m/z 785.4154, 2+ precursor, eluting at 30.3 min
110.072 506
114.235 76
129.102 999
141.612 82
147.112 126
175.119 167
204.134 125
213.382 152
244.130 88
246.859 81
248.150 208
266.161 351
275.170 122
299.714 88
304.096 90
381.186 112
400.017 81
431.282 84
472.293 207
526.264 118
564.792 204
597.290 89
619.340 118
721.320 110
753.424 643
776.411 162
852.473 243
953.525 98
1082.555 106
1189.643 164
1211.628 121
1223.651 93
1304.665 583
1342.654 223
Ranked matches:
#1 KVMEETPHVMLAGK | probable
Modified residues: none
Formula: C68H116N18O20S2
Mass error: +6.9 ppm
Share of listed intensity explained: 43%
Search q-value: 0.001
Measured neutral mass: 1568.816 Da
Order taken from the database: K1-V2, P7-V9, M10-L11
Annotated peaks: immonium H 110.072 | y1-H2O 129.102 | y1 147.112 | y2 204.134 | y3 275.170 | b9^2 526.264 | prec-H2O^2 776.411 | y8 852.473 | y9 953.525 | y10 1082.555 | y11 1211.628 | y12 1342.654

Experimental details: This sample is of Maribacter sp. MAR_2009_72 origin. The sample: strain: MAR_2009_72 (DSM 29384); material: cells; medium: HaHa_100V with 0.3 g/L casamino acids; treatment: galactose; dose: 2 g/L; time: harvest at OD600 0.25. For digestion, trypsin was used. Instrument used: Q Exactive HF. Fragmentation used: HCD.